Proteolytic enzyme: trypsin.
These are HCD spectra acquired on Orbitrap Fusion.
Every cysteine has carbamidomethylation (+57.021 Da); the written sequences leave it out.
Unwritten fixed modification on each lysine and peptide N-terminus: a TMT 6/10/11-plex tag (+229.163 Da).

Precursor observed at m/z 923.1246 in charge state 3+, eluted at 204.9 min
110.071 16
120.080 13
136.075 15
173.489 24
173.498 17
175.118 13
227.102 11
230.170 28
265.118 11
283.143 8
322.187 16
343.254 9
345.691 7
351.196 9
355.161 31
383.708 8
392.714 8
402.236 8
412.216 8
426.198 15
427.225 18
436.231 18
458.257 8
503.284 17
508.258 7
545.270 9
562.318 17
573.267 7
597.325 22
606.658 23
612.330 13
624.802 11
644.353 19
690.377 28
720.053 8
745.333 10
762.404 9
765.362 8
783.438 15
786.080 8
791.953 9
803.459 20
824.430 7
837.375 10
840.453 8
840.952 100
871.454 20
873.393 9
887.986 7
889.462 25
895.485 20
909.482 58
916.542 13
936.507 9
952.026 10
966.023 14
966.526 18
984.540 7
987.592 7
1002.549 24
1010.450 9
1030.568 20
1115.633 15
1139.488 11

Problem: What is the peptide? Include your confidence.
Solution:
  LCPTTSLLVEGLDEHQMYEFR: very high

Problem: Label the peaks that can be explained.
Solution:
intact tag	230.170
b6	889.462
b7	1002.549
b6-18	871.454
b2	503.284
y2	322.187
immonium H	110.071
immonium Y	136.075
b8	1115.633
immonium F	120.080
y1	175.118
y8	1139.488
y5	745.333
y6	873.393
y7	1010.450
b1	343.254
b7-18	984.540

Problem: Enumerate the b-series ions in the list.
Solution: b1, b2, b6, b7 and b8.

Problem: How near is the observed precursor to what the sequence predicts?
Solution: The m/z should be 923.1259 in theory, so the error is -1.4 ppm.